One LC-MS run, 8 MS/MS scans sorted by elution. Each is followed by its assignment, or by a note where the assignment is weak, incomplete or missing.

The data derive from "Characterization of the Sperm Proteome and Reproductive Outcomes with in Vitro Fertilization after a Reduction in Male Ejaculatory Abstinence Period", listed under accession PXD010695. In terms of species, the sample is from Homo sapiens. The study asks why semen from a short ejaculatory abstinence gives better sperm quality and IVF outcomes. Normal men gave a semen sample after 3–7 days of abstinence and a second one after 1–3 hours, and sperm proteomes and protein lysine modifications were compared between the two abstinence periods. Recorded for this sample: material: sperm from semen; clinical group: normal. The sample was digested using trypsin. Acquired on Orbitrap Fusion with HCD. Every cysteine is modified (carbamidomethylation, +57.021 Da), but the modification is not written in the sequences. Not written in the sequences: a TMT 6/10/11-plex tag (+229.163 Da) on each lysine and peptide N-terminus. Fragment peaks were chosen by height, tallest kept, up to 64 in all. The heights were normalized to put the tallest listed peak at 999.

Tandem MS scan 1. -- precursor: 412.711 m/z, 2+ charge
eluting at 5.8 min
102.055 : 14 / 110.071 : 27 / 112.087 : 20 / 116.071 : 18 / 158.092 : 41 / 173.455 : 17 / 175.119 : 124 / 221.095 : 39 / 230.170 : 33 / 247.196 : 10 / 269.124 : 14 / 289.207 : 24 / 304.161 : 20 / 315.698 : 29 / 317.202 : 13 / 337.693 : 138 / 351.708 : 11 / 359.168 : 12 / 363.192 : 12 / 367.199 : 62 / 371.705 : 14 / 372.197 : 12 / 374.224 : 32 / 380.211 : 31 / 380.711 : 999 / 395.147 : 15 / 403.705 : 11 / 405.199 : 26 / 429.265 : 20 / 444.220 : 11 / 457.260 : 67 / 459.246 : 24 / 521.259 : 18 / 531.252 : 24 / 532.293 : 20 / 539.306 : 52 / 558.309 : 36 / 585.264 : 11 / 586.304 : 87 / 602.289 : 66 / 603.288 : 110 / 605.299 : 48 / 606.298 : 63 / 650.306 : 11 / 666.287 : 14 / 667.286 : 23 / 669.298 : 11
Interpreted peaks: nothing assigned
Suggested sequence: unassigned

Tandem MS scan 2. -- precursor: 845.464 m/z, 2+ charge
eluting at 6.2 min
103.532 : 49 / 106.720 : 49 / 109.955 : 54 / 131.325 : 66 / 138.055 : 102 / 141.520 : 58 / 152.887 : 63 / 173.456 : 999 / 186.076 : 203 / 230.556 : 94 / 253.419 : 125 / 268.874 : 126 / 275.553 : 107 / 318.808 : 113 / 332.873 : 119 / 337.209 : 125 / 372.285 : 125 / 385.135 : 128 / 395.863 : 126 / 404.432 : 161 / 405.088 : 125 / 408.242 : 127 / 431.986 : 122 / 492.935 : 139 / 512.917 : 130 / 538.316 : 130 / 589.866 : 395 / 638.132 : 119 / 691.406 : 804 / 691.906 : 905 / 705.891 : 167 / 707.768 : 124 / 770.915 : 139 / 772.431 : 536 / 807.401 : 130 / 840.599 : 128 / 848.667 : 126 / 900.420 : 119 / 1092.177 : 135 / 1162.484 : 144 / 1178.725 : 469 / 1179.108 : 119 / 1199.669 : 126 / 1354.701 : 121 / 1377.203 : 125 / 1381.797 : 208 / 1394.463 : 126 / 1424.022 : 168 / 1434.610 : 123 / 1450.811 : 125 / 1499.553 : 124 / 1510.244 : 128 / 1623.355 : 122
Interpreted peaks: nothing assigned
Suggested sequence: no reliable match

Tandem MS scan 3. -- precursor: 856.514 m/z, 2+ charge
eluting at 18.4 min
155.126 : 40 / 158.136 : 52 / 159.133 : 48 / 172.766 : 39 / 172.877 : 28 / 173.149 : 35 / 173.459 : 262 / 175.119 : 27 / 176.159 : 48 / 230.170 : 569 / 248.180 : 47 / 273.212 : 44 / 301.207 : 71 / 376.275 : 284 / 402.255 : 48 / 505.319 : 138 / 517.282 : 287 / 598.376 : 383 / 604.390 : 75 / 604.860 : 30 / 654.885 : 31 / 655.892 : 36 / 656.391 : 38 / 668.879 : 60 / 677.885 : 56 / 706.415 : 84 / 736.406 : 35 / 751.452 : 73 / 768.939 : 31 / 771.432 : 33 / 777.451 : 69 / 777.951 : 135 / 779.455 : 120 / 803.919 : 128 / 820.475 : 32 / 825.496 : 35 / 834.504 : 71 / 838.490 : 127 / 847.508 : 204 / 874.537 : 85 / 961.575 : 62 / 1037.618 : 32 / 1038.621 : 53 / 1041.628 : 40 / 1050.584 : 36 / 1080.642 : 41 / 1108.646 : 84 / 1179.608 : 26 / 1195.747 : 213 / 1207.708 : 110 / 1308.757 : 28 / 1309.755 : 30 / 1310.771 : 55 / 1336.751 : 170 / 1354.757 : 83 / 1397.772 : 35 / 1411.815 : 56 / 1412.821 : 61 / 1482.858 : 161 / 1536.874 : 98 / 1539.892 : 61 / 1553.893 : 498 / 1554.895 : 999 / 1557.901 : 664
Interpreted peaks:
376.275  y1
505.319  y2
604.390  y3
751.452  y4
838.490  y5
1195.747  y6
598.376  y6²⁺
1310.771  y7
655.892  y7²⁺
1411.815  y8
706.415  y8²⁺
301.207  b1
402.255  b2
517.282  b3
874.537  b4
961.575  b5
1108.646  b6
1207.708  b7
1336.751  b8
668.879  b8²⁺
820.475  y5-H2O
273.212  a1
1080.642  a6
1308.757  a8
847.508  parent-H2O²⁺
230.170  whole tag
656.391  y7²⁺+i
1309.755  a8+i
1412.821  y8+i
Suggested sequence: ATDKSFVEK - 99%

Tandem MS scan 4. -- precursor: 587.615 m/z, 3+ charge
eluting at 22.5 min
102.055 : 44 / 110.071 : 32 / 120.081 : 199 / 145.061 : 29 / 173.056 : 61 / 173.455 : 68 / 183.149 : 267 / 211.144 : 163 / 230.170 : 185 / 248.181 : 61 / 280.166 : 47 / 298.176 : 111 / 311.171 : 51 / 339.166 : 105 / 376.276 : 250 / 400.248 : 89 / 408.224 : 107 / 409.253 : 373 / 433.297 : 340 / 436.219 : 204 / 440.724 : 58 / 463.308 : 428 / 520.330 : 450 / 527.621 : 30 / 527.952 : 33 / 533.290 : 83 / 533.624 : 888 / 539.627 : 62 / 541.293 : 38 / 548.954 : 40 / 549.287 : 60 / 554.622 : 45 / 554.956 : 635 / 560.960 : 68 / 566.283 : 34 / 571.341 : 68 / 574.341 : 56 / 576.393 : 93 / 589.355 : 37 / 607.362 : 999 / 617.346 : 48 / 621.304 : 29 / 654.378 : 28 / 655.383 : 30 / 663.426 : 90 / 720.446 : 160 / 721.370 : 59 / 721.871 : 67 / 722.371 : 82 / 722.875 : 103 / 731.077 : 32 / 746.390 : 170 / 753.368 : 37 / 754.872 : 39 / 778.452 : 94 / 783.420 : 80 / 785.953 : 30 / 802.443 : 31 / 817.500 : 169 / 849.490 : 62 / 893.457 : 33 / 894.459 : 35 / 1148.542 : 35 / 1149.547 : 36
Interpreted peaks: nothing assigned
Suggested sequence: none found

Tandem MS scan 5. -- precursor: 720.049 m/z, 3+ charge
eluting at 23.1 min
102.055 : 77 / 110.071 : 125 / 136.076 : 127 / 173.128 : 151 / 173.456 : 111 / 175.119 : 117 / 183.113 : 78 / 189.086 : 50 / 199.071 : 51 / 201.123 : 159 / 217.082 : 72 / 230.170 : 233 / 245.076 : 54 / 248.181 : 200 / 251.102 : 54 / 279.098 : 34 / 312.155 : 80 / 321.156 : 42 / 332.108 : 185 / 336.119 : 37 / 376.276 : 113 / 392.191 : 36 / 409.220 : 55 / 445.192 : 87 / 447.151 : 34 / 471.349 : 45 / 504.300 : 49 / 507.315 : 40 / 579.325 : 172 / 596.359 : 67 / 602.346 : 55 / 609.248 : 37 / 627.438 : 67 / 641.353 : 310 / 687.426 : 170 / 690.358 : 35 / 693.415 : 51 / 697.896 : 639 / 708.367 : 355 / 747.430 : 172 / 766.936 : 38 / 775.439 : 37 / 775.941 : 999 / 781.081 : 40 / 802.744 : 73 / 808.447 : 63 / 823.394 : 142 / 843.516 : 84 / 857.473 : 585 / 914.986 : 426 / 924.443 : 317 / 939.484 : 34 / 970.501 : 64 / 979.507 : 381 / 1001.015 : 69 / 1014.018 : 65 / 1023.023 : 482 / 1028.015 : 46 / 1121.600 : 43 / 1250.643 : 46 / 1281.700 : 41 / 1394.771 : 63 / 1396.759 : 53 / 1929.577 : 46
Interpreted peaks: nothing assigned
Suggested sequence: no peptide assigned

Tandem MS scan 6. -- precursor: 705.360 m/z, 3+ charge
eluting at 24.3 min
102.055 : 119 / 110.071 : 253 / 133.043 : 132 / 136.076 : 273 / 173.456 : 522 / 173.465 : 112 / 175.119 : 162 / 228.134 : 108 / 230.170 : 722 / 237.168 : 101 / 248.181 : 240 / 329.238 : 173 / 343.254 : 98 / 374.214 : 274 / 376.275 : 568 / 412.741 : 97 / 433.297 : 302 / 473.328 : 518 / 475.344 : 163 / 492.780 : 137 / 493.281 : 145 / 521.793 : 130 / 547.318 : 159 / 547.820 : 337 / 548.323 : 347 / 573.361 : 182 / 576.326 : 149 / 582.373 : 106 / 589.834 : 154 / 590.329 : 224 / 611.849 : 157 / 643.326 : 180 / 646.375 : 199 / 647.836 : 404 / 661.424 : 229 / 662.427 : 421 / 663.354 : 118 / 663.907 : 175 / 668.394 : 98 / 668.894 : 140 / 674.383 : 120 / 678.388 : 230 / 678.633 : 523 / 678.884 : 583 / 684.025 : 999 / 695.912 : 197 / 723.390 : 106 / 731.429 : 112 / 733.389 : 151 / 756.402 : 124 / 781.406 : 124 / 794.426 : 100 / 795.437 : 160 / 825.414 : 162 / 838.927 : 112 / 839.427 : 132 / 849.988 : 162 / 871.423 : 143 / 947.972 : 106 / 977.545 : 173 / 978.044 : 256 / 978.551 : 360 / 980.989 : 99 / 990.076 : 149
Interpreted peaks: nothing assigned
Suggested sequence: no confident match

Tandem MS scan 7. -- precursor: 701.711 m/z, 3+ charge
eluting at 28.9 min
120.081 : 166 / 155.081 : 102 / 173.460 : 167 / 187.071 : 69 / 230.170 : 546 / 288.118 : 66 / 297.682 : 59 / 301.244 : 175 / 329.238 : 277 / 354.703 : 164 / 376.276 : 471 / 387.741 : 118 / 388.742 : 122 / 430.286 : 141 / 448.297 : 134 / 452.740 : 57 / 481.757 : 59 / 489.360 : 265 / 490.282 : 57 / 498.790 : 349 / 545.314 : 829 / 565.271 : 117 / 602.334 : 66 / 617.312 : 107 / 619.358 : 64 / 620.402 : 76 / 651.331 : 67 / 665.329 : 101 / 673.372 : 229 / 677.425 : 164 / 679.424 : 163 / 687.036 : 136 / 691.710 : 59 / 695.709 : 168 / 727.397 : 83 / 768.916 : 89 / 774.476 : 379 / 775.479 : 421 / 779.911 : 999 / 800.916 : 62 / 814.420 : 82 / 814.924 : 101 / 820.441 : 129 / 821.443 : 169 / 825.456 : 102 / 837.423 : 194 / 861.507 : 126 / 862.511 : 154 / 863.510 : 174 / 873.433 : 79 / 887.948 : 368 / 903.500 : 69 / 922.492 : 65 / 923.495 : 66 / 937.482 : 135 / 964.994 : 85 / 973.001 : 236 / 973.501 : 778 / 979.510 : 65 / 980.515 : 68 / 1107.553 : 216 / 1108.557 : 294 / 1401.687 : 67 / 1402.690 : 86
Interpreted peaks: nothing assigned
Suggested sequence: unknown

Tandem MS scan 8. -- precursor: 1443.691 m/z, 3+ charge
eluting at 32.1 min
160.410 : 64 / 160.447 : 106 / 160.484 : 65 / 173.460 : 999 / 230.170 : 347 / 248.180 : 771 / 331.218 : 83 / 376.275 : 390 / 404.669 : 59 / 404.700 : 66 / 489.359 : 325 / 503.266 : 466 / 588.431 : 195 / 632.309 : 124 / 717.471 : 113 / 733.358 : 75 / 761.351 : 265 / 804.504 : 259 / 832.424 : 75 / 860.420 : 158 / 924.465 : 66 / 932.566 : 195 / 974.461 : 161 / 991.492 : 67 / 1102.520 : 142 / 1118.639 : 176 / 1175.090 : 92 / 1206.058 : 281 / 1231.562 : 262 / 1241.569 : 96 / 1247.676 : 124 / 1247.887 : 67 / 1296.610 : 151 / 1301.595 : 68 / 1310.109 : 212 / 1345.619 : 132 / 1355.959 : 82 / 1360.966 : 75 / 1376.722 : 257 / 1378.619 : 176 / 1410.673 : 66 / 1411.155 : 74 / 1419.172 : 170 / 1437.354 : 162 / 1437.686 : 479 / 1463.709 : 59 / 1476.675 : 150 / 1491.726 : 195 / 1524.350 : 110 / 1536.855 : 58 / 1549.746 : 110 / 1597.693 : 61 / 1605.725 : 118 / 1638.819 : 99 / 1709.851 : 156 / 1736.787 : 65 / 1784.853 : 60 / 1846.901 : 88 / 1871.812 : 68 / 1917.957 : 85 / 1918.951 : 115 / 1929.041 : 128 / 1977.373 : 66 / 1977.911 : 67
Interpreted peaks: nothing assigned
Suggested sequence: no confident match